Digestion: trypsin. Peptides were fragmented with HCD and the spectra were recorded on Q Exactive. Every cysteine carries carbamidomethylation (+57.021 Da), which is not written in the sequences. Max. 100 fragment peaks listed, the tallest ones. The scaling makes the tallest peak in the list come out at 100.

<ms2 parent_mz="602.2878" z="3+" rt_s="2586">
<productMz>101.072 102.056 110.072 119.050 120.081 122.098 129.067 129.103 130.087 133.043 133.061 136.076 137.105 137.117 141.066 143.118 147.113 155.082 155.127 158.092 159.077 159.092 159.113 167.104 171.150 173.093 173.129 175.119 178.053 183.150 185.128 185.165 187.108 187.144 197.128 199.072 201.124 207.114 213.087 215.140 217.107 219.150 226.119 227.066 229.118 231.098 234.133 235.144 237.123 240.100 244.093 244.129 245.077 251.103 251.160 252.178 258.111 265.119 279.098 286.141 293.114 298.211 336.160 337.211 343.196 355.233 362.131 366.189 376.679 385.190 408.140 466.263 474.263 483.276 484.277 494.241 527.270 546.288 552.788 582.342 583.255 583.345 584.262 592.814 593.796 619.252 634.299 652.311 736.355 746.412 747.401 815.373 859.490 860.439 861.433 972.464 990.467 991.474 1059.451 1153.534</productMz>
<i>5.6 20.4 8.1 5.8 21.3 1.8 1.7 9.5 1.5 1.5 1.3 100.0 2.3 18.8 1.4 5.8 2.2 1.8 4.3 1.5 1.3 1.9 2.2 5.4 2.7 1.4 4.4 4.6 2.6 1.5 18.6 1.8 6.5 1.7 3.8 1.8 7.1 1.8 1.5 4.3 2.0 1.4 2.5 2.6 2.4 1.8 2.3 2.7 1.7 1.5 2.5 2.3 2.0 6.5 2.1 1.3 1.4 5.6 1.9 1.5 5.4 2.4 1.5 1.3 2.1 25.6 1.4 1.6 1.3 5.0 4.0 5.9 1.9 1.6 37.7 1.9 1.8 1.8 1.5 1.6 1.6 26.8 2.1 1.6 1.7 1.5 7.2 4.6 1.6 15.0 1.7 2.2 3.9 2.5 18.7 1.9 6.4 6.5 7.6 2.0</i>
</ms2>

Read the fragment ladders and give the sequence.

The neutral mass of the precursor (m/z 602.2878, 3+) is 1803.842 Da.

y series, C-terminal residue first, counted from water plus a proton (19.018):
y1 185.128: +166.110 = R(+10.01)
y2 298.211: +113.083 = L/I
y3 355.233: +57.022 = G
y4 484.277: +129.044 = E
y5 583.345: +99.068 = V
y6 746.412: +163.067 = Y
y7 861.433: +115.021 = D
y8 990.467: +129.034 = E
y9 1153.534: +163.067 = Y
From: last y ion; to: whole peptide (MH+); difference: 651.31 = an unread stretch

b ladder as read from the N-terminus, with a proton (1.007) as the base:
b2 251.160: +250.153 = a gap consistent with H + L/I
b3 366.189: +115.029 = D
b4 494.241: +128.052 = Q
b6 652.311: +158.070 = a gap consistent with A + S, or G + T
b7 815.373: +163.062 = Y
b9 1059.451: +244.078 = a gap consistent with D + E, or M(+15.99) + P

What the steps support is <gap 250.153>DQ<gap 158.070>YEDYVEGLR[Label:13C(6)15N(4)]; they leave the rest open. I and L are not distinguished.

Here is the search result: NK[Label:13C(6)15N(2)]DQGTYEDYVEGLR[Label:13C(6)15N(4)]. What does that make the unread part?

NK[Label:13C(6)15N(2)] weighs 250.152, for the gap of 250.153.
GT weighs 158.069, for the gap of 158.070.
Its calculated mass is 1803.839 Da, and the precursor gives 1803.842.

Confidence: 0.99
Ions assigned: y1 at 185.128, y2 at 298.211, y3 at 355.233, y4 at 484.277, y5 at 583.345, y6 at 746.412, y7 at 861.433, y8 at 990.467, y9 at 1153.534, b2 at 251.160, b3 at 366.189, b4 at 494.241, b6 at 652.311, b7 at 815.373, b9 at 1059.451, y4-H2O at 466.263, y8-H2O at 972.464, b2-NH3 at 234.133, b6-H2O at 634.299, int GT-H2O at 141.066, int GT at 159.077, int VE-CO at 201.124, int ED-H2O at 227.066, int VE at 229.118, int TY-CO at 237.123, int DQ at 244.093, int ED at 245.077, int DY-CO at 251.103, int TY at 265.119, int DY at 279.098, int VEG at 286.141, int YE at 293.114, int YED at 408.140, immonium Q at 101.072, immonium E at 102.056, immonium Y at 136.076, y8 M+1 at 991.474